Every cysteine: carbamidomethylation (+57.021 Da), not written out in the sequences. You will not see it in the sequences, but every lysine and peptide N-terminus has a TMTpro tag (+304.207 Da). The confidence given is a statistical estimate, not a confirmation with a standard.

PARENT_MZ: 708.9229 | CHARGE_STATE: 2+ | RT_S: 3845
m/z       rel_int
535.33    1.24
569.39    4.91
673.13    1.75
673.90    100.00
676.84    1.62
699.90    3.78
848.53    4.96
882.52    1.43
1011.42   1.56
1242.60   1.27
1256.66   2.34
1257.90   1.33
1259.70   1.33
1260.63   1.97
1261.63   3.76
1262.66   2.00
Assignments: 569.39 -> y5, 535.33 -> b2, 848.53 -> b5, 699.90 -> parent-H2O 2+
Candidate sequences:
1. TELAEPIAIR (prob. 0.90)
Error: +0.3 ppm
Bond coverage: 2 of 9
From protein: Bifunctional glutamate/proline--tRNA ligase (EPRS1, P07814)
Location: 1110-1119
Organism: Homo sapiens
Order not fixed by the main ion series: T1-E2, L3-E5, P6-R10

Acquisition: The analysed material came from Homo sapiens. Sample conditions: material: cultured cells; health: pancreatic ductal adenocarcinoma (KRAS mutant); extract: total peptides (global proteome); multiplexed conditions: SCH772984 1 uM vs vehicle (DMSO), 1 h and 24 h; fraction: 15. Digestion was done with trypsin. Instrument used: Orbitrap Fusion Lumos. Fragmentation used: CID. Fragment tolerance: 0.5 m/z.